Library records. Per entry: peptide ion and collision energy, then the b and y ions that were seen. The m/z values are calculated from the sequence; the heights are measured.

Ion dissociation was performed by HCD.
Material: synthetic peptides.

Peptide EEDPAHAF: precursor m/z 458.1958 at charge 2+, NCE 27
166.086 12 y1
237.123 6 y2
259.092 10 b2
271.640 78 y5++
329.153 27 y6++
374.119 2 b3
374.182 20 y3
445.219 17 y4
542.272 100 y5
657.299 45 y6
679.268 1 b6
750.305 2 b7
786.342 3 y7

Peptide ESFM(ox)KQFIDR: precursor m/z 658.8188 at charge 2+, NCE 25
175.119 75 y1
290.146 25 y2
477.247 25 y7++
550.298 50 y4
550.781 75 y8++
594.298 75 y9++
678.357 100 y5
806.452 50 y6

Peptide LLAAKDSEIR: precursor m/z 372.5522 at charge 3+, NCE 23
175.119 2 y1
227.175 14 b2
288.203 11 y2
374.203 22 y6++
409.722 18 y7++
445.241 100 y8++
501.783 36 y9++
504.278 4 y4
619.305 9 y5
747.400 3 y6
818.437 1 y7

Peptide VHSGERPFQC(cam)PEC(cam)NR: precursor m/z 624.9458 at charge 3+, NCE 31
175.119 3 y1
225.100 3 y3++
237.135 33 b2
324.167 3 b3
449.193 3 y3
604.253 1 y9++
675.288 6 y5
682.303 3 y10++
775.335 17 y12++
818.851 100 y13++
835.319 3 y6
887.381 3 y14++
1207.498 2 y9

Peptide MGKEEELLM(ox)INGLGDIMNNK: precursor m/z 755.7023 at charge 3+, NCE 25
147.113 11 y1
261.156 7 y2
375.199 13 y3
409.192 4 b7++
452.731 3 y8++
465.734 13 b8++
506.239 23 y4
538.264 4 y10++
539.251 49 b9++
575.249 8 b5
594.806 7 y11++
595.793 13 b10++
619.323 17 y5
652.815 10 b11++
668.323 10 y12++
681.326 23 b12++
704.292 14 b6
724.865 8 y13++
734.350 24 y6
737.868 8 b13++
766.378 4 b14++
791.372 100 y7
817.376 31 b7
823.892 7 b15++
845.929 3 y15++
904.456 19 y8
930.460 37 b8
961.477 43 y9
1059.997 4 b19++
1067.530 4 y19++
1075.520 41 y10
1077.495 41 b9
1188.604 17 y11
1190.580 15 b10

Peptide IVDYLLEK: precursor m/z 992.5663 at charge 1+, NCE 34
147.113 15 y1
213.160 27 b2
276.155 18 y2
328.187 100 b3
389.239 55 y3
491.250 88 b4
502.324 25 y4
604.334 62 b5
665.387 21 y5
717.418 12 b6
780.414 25 y6

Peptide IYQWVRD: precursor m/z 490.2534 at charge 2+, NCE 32
277.155 9 b2
290.146 12 y2
389.214 14 y3
405.213 3 b3
575.294 58 y4
703.352 100 y5
866.416 63 y6

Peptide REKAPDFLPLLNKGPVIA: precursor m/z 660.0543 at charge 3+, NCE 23
203.139 12 y2
349.185 4 b6++
422.719 4 b7++
479.261 100 b8++
511.324 75 y10++
527.788 8 b9++
567.866 4 y11++
584.330 17 b10++
640.872 17 b11++
698.420 12 y7
811.504 8 y8
888.512 33 b16++
957.515 33 b8
1021.640 46 y10

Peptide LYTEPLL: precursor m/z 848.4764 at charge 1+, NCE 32
245.186 20 y2
277.155 28 b2
342.239 100 y3
378.202 17 b3
471.281 3 y4
507.245 4 b4
604.298 2 b5
717.382 2 b6